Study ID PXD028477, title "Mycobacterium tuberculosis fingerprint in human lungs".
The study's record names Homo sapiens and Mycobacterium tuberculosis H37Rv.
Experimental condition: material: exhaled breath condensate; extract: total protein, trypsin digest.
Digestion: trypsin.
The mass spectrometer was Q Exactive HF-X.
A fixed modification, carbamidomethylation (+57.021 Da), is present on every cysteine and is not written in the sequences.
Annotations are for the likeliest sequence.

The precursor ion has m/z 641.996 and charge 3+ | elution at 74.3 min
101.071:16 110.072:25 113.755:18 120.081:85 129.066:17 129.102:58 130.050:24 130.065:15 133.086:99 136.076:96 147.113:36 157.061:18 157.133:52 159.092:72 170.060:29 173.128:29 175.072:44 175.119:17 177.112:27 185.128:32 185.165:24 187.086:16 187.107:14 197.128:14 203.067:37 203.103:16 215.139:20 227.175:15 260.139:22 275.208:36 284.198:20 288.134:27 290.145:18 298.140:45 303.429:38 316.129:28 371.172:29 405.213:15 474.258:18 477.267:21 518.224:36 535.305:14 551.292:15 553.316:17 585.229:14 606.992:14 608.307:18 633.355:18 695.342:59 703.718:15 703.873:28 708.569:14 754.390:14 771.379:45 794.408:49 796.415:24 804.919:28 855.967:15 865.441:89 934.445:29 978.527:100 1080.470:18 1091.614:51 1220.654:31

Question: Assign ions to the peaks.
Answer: 147.113: y1 +K; 275.208: y2 +K; 477.267: y4 +SD; 608.307: y5 +M; 695.342: y6 +S; 794.408: y7 +V; 865.441: y8 +A; 978.527: y9 +L; 1091.614: y10 +I; 1220.654: y11 +E; 703.873: y12²⁺ +W; 754.390: y13²⁺ +T; 804.919: y14²⁺ +T; 203.067: b2 +DS; 129.102: y1-H2O; 187.107: y3-NH3²⁺; 298.140: b3-H2O; 175.072: a2; 284.198: internal LAV; 518.224: internal TTWE; 159.092: imm(W)

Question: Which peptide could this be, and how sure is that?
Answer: DSITTWEILAVSMSDKK
Match confidence: very high, 99%
Also possible: n/a

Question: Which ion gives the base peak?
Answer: Peak at m/z 978.527, assigned y9: the last 9 residues (LAVSMSDKK), charge 1+.